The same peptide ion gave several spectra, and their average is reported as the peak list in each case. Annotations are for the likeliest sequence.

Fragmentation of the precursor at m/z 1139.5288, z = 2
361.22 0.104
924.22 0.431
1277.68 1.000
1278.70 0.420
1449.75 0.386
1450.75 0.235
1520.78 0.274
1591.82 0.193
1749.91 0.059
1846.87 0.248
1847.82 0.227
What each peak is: y13+ (1277.68), y15+ (1449.75), y16+ (1520.78), y17+ (1591.82), y19+ (1749.91), y20+ (1846.87), y20++ (924.22), b4+ (361.22), y13+ M+1 (1278.70), y15+ M+1 (1450.75), y20+ M+1 (1847.82)
Assignment: SSSVAPSAAAGDPTMASSEGAVEAK (fairly high, 90%)
Modifications: none; Formula: C92H152N26O39S; Theoretical neutral mass: 2277.0431 Da; Bonds covered: 7 of 24; Residues the ladder does not order: S1-V4, S7-A8, G11-D12, P13-K25

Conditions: Origin (species): Zea mays. The method of fragmentation was HCD. Fragments were measured at unit resolution, so match them within 0.5 m/z.